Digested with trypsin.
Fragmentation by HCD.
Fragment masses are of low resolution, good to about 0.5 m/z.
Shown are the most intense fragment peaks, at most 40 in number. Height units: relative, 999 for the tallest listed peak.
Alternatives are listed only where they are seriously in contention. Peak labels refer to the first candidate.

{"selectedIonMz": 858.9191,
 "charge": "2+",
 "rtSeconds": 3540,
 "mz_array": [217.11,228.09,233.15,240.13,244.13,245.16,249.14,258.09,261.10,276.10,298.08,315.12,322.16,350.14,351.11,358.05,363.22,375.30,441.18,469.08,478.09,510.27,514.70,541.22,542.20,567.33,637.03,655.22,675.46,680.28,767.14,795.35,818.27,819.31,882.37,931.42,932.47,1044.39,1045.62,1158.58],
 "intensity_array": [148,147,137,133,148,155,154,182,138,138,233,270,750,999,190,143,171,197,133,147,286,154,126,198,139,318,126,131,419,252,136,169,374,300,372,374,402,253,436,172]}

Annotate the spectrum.
ion	m/z
y2	276.10
y3	363.22
y4	510.27
y5	567.33
y6	680.28
y7	795.35
y8	882.37
b2	350.14
b3	478.09
y2-H2O	258.09
y12-H2O(2+)	675.46
b6-NH3	818.27
a2	322.16
b2 isotope	351.11

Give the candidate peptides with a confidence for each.
YWQPFLSDLGFSEK
Reliability: confident, 99%

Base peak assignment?
The peak at m/z 350.14 is assigned to b2, which represents the first 2 residues (YW), charge 1+.